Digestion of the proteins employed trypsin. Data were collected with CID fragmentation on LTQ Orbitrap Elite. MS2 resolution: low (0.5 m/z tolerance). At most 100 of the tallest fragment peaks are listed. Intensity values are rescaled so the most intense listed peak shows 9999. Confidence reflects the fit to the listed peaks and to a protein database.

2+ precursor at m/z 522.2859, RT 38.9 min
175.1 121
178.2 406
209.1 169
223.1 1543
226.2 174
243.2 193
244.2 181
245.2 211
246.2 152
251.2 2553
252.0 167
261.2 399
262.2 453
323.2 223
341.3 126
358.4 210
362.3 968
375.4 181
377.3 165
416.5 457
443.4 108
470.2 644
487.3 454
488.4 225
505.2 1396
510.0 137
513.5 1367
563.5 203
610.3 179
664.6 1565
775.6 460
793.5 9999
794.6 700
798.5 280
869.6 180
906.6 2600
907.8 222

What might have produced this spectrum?
HIETFAVAR
Chance of being right: 99%

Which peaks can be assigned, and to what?
y4 = 416.5 | y5 = 563.5 | y6 = 664.6 | y7 = 793.5 | y8 = 906.6 | b2 = 251.2 | b7 = 798.5 | y7-H2O = 775.6 | b3-H2O = 362.3 | a2 = 223.1 | p-H2O 2+ = 513.5 | y7 isotope = 794.6